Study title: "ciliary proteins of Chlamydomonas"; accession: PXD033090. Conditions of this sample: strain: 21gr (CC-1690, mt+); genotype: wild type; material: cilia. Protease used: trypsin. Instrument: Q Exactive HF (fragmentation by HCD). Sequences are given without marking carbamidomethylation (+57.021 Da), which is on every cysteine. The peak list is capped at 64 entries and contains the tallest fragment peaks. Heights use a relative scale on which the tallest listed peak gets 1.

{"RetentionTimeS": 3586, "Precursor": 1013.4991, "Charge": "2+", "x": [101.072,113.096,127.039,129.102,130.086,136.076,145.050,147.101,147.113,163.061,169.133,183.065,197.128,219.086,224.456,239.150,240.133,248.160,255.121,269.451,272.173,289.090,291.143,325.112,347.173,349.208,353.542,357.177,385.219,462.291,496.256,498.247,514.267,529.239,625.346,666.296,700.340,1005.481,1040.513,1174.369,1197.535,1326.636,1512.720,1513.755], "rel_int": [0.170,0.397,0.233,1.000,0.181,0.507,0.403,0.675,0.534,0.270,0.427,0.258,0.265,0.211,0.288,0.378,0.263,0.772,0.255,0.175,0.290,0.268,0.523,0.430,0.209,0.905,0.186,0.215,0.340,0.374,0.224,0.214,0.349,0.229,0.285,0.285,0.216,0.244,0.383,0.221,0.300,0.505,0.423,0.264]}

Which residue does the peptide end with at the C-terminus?
K (lysine).

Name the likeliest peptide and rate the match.
KQQEWGTQGATDAYLTTK 0.99

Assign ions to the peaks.
129.102 (y1-H2O), 349.208 (y3), 248.160 (y2), 147.113 (y1), 136.076 (Imm-Y), 1326.636 (y13), 1512.720 (y14), 1040.513 (y10), 239.150 (b2-H2O), 462.291 (y4), 514.267 (b4), 385.219 (b3), 625.346 (y5), 240.133 (b2-NH3), 496.256 (b4-H2O), 700.340 (b5), 130.086 (y1-NH3), 101.072 (Imm-Q)

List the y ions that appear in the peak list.
y1, y2, y3, y4, y5, y10, y13 and y14.

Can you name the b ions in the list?
b3, b4 and b5.

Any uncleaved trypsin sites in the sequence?
Cleavage did not occur after K1; the total is 1.

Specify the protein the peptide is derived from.
Uncharacterized protein (CHLRE_11g469000v5, A8JC52), residues 161 to 178.